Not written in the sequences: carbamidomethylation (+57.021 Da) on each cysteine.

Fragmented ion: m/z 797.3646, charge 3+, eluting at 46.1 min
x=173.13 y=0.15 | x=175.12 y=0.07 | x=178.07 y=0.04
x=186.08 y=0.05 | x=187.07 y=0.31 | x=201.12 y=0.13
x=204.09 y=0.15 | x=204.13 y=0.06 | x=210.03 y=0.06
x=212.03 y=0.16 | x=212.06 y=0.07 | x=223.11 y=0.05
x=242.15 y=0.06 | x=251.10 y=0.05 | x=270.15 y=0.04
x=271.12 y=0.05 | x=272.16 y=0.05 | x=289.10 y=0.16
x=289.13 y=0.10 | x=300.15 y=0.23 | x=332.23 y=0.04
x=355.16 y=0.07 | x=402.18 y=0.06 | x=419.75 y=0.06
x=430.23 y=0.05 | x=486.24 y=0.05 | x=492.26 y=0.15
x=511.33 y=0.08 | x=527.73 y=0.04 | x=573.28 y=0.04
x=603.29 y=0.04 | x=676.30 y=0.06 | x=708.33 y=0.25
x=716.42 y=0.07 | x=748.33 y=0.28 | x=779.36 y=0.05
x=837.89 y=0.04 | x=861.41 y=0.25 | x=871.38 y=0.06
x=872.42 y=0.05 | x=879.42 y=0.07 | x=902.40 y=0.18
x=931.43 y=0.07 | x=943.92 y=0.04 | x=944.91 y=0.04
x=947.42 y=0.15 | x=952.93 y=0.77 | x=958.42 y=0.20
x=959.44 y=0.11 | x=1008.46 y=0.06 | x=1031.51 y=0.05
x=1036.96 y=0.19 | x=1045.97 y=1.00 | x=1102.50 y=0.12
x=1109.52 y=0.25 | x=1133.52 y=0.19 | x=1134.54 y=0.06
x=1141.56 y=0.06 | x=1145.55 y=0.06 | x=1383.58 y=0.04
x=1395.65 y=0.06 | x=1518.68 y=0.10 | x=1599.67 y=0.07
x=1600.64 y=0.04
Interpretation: DAIWTERPFNSDSYSECKGK
Posterior probability: 99%
Mods: only the fixed ones; Chemical formula: C103H152N28O36S; Theoretical neutral mass: 2389.0645 Da; Backbone bonds with an ion: 12 of 19; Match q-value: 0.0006; Protein match: Target of Nesh-SH3 (ABI3BP, Q7Z7G0); Location: 939-958; Organism: Homo sapiens; Order not fixed by the main ion series: D1-A2, P8-D12, S15-E16, G19-K20
Fragment assignments:
x=173.13 y=0.15 ? | x=175.12 y=0.07 ? | x=178.07 y=0.04 ?
x=186.08 y=0.05 ? | x=187.07 y=0.31 b2 | x=201.12 y=0.13 ?
x=204.09 y=0.15 ? | x=204.13 y=0.06 y2 | x=210.03 y=0.06 ?
x=212.03 y=0.16 ? | x=212.06 y=0.07 ? | x=223.11 y=0.05 int(SY-CO)
x=242.15 y=0.06 ? | x=251.10 y=0.05 int(SY) | x=270.15 y=0.04 ?
x=271.12 y=0.05 ? | x=272.16 y=0.05 a3 | x=289.10 y=0.16 ?
x=289.13 y=0.10 int(CK) | x=300.15 y=0.23 b3 | x=332.23 y=0.04 y3
x=355.16 y=0.07 ? | x=402.18 y=0.06 ? | x=419.75 y=0.06 ?
x=430.23 y=0.05 ? | x=486.24 y=0.05 b4 | x=492.26 y=0.15 y4
x=511.33 y=0.08 ? | x=527.73 y=0.04 ? | x=573.28 y=0.04 int(WTER)
x=603.29 y=0.04 y5-H2O | x=676.30 y=0.06 ? | x=708.33 y=0.25 y6
x=716.42 y=0.07 ? | x=748.33 y=0.28 ? | x=779.36 y=0.05 ?
x=837.89 y=0.04 y14++ | x=861.41 y=0.25 ? | x=871.38 y=0.06 y7
x=872.42 y=0.05 b7 | x=879.42 y=0.07 ? | x=902.40 y=0.18 y15++
x=931.43 y=0.07 ? | x=943.92 y=0.04 y16-H2O++ | x=944.91 y=0.04 ?
x=947.42 y=0.15 ? | x=952.93 y=0.77 y16++ | x=958.42 y=0.20 y8
x=959.44 y=0.11 ? | x=1008.46 y=0.06 ? | x=1031.51 y=0.05 ?
x=1036.96 y=0.19 y17-H2O++ | x=1045.97 y=1.00 y17++ | x=1102.50 y=0.12 y18++
x=1109.52 y=0.25 ? | x=1133.52 y=0.19 ? | x=1134.54 y=0.06 ?
x=1141.56 y=0.06 ? | x=1145.55 y=0.06 ? | x=1383.58 y=0.04 ?
x=1395.65 y=0.06 ? | x=1518.68 y=0.10 y13 | x=1599.67 y=0.07 ?
x=1600.64 y=0.04 ?

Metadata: The sample comes from Homo sapiens. Human aortic valve leaflets from heart transplant donors (controls) and from patients with calcific aortic valve disease, the latter split into noncalcified and calcified regions, were profiled by extracellular matrix proteomics to study hyalectan remodelling. This dataset holds the guanidine hydrochloride (core matrisome) extracts. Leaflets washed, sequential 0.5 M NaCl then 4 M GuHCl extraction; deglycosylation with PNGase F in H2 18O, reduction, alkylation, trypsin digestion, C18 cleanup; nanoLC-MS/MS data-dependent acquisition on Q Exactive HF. Digest: trypsin. Spectra from Q Exactive HF, fragmentation method HCD.